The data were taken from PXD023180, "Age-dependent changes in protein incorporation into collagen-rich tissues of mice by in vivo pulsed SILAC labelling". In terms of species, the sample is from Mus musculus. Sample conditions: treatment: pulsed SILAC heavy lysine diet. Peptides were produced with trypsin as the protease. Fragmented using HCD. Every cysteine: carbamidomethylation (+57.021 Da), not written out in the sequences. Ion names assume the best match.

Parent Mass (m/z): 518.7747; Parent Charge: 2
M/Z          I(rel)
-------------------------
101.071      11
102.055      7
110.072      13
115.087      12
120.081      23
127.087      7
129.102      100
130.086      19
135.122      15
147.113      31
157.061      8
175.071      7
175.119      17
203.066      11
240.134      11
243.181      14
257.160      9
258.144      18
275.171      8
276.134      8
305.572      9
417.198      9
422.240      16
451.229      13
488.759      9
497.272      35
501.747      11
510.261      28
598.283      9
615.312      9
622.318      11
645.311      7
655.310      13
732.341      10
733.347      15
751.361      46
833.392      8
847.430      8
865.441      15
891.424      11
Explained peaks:
147.113 y1 +K
275.171 y2 +Q
422.240 y3 +F
622.318 y5 +AE
751.361 y6 +E
615.312 b5
129.102 y1-18
130.086 y1-17
257.160 y2-18
258.144 y2-17
733.347 y6-18
891.424 y7-17
598.283 b5-17
510.261 p-17^2+
101.071 imm Q
102.055 imm E
120.081 imm F
Interpretation: KR(+0.98)EAEFQK
Certainty: fairly high, 90%
Runners-up: none close
Modifications: citrullination on R2; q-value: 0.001; Precursor neutral mass: 1035.535 Da